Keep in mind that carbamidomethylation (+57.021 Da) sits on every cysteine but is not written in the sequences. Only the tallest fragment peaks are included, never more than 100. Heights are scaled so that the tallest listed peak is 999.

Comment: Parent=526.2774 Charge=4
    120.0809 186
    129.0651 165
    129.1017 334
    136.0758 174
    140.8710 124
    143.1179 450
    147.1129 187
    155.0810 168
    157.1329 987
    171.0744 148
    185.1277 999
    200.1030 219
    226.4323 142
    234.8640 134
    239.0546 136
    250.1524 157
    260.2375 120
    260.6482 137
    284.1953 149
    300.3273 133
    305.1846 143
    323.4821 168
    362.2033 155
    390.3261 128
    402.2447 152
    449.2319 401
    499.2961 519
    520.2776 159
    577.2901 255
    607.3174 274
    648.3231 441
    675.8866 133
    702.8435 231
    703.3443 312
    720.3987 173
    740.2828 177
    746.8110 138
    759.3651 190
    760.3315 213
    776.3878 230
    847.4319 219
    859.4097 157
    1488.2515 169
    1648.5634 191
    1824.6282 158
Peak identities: {"147.1129": "y(1)", "305.1846": "y(3)", "362.2033": "y(4)", "449.2319": "y(5)", "577.2901": "y(6)", "648.3231": "y(7)", "776.3878": "y(8)", "847.4319": "y(9)", "185.1277": "b(2)", "284.1953": "b(3)", "129.1017": "y(1)-H2O", "759.3651": "y(8)-NH3", "157.1329": "a(2)", "200.1030": "internal AQ"}
Best candidate: AIVPCTTGKDVIAQAQSGTGK - almost certain
Precursor mass error: -1.5 ppm
Precursor neutral mass: 2101.080 Da

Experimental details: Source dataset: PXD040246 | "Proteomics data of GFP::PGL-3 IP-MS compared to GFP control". Source species: Caenorhabditis elegans. Conditions of this sample: material: embryos; treatment: heat stress (26 °C); extract: GFP-Trap immunoprecipitation. Protease used: trypsin. The instrument was Orbitrap Exploris 480, and the fragmentation method was HCD.